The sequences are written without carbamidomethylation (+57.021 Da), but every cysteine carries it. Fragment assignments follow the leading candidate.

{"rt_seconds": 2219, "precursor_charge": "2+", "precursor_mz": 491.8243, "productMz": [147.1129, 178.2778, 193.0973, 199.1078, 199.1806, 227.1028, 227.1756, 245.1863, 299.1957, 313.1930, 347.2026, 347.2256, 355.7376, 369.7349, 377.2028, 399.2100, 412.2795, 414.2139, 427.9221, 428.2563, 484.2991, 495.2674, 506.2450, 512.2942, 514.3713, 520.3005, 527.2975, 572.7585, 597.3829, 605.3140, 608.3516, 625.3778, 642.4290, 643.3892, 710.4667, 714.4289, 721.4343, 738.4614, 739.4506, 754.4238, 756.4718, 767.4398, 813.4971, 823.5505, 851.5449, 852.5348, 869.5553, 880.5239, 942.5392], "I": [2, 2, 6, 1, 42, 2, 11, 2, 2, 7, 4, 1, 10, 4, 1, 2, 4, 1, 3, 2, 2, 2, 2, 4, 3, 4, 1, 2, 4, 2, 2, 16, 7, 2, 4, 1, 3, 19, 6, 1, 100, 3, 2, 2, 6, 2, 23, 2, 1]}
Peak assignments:
245.19,y2+ +IL
514.37,y4+ +RL
642.43,y5+ +Q
756.47,y6+ +N
869.56,y7+ +I
227.18,b2+ +II
625.38,b5+ +NQR
313.19,b5++
738.46,b6+ +L
369.73,b6++
851.54,b7+ +I
739.45,y6-NH3+
852.53,y7-NH3+
608.35,b5-NH3+
721.43,b6-NH3+
199.18,a2+
597.38,a5+
710.47,a6+
823.55,a7+
399.21,int(NQR)
512.29,int(INQR)
Interpretation: IINQRLIL, probability 99%
Modified residues: none | Molecular formula: C45H83N13O11 | Mass error: +0.6 ppm | Backbone bonds with an ion: 7 of 7

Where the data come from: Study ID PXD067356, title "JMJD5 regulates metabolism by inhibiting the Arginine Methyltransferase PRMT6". Organisms in this study: Homo sapiens and Mus musculus. Experimental condition: genotype: JMJD5 wild type. Digest: trypsin. The fragmentation method was HCD, and the measurements were made on Orbitrap Fusion Lumos.